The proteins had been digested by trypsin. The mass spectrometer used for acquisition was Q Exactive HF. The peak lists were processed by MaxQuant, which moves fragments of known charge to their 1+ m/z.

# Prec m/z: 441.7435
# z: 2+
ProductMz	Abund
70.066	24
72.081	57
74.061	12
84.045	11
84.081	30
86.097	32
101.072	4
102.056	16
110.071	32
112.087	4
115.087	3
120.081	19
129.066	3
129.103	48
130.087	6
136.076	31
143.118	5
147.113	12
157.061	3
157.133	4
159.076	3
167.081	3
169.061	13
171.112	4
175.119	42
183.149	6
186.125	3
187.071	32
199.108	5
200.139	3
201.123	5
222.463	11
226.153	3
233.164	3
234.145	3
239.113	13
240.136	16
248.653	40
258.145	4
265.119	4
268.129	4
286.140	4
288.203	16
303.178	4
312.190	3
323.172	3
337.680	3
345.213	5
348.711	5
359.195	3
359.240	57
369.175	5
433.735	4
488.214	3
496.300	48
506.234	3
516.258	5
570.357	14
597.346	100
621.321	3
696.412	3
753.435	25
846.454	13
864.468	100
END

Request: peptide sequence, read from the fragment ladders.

A precursor at m/z 441.7435 with charge 2+ means a neutral mass of 881.472 Da.

Take water plus a proton (19.018) as the start and read the y series from the C-terminus:
y1 175.119: +156.101 = R
y2 288.203: +113.084 = L/I
y3 359.240: +71.037 = A
y4 496.300: +137.060 = H
y5 597.346: +101.046 = T
y6 696.412: +99.066 = V
y7 753.435: +57.023 = G
Subtract the last y ion from the whole peptide (MH+): 129.04 = E

b series, read from the N-terminus, starting from a proton (1.007):
b? 187.071: +186.064 = tentatively W, or A + D, or E + G, order unknown
b? 286.140: +99.069 = V

The spectrum matches EGVTHALR, whose calculated mass is 881.472 Da. The steps do not tell L from I, so the letters chosen there are not shown by the ladders.

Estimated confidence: very strong
Explained peaks:
| m/z | ion |
|---|---|
| 72.081 | V immonium |
| 74.061 | T immonium |
| 84.045 | E-H2O immonium |
| 86.097 | L/I immonium |
| 102.056 | a1 |
| 110.071 | H immonium |
| 112.087 | R-NH3 immonium |
| 159.076 | a2 |
| 169.061 | b2-H2O |
| 175.119 | y1 |
| 187.071 | b2 |
| 201.123 | internal-VT |
| 239.113 | internal-TH |
| 248.653 | y4++ |
| 258.145 | a3 |
| 268.129 | b3-H2O |
| 286.140 | b3 |
| 288.203 | y2 |
| 348.711 | y6++ |
| 359.240 | y3 |
| 369.175 | b4-H2O |
| 496.300 | y4 |
| 506.234 | b5-H2O |
| 597.346 | y5 |
| 696.412 | y6 |
| 753.435 | y7 |